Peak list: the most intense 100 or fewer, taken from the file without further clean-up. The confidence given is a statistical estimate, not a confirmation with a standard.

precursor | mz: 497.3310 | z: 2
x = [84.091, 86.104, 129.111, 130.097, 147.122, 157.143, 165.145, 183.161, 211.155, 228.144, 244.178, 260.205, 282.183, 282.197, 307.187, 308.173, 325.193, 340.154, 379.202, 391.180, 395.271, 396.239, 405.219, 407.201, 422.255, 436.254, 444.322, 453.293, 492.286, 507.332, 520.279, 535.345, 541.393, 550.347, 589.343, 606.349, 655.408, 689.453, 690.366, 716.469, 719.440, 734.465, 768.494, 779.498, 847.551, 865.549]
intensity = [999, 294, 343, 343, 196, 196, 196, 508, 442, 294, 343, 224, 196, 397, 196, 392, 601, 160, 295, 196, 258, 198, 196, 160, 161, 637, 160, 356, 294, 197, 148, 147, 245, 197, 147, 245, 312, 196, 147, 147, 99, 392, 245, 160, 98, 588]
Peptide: KPLNPIAIK [0.99]
Modifications: none
Monoisotopic mass: 992.6383 Da
Precursor mass error: +9.2 ppm
Intensity explained: 20%
Identified fragments: 436.25 (b4-NH3); 444.32 (y4); 550.35 (b5); 655.41 (y6); 734.47 (b7); 768.49 (y7); 847.55 (b8); 865.55 (y8)

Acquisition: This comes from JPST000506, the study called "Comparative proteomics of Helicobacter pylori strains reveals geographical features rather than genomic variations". Sample details: organism: Helicobacter pylori. The peptides result from digestion with trypsin.